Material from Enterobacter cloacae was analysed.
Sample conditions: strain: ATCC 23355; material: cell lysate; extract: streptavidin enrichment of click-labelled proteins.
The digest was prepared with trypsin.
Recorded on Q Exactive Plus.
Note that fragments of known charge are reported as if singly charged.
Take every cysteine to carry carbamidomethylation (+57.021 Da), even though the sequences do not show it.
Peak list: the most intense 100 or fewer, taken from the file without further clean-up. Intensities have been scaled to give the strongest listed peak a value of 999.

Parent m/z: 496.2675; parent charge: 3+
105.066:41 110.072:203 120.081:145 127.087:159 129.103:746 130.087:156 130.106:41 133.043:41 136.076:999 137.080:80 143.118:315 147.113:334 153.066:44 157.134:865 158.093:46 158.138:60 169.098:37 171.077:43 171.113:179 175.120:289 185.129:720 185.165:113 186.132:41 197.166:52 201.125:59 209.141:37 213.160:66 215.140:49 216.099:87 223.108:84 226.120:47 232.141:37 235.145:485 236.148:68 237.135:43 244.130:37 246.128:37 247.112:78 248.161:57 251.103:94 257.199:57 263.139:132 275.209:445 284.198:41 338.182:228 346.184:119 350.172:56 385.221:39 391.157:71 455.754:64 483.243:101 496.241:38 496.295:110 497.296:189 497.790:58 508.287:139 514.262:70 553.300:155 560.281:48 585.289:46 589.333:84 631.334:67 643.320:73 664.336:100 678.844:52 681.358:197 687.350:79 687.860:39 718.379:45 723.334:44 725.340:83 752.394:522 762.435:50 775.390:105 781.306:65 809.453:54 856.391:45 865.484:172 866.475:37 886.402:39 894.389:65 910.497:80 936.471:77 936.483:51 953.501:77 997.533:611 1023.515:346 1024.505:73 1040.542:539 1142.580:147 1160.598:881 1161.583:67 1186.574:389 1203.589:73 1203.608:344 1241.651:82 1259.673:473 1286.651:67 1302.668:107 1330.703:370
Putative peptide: none found